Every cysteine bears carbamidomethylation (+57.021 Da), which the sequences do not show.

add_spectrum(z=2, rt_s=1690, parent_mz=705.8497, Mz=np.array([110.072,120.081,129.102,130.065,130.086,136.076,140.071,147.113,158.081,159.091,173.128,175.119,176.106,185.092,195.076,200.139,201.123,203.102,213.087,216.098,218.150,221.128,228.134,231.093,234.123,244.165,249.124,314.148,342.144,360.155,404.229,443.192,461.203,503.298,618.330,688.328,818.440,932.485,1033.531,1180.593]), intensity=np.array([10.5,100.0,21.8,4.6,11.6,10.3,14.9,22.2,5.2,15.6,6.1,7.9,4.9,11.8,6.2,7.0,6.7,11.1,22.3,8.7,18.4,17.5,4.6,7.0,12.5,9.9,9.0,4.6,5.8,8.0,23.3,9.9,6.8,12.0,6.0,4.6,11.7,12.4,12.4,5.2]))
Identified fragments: 147.11 [y1], 218.15 [y2], 404.23 [y3], 503.30 [y4], 618.33 [y5], 818.44 [y7], 932.49 [y8], 1033.53 [y9], 1180.59 [y10], 129.10 [y1-H2O], 130.09 [y1-NH3], 200.14 [y2-H2O], 201.12 [y2-NH3], 213.09 [b2-H2O], 360.16 [b3-H2O], 461.20 [b4-H2O], 688.33 [b6-H2O], 203.10 [a2], 216.10 [internal TN], 221.13 [internal TF-CO], 228.13 [internal NL], 249.12 [internal TF], 120.08 [imm(F)], 159.09 [imm(W)]
Putative peptide: ETFTNLSDVWAK - high, 99%
PTMs: none; Backbone bonds with an ion: 9 of 11; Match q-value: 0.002; Neutral mass: 1409.685 Da

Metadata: The enzyme used for digestion was trypsin. Measurements were performed with Q Exactive as the instrument.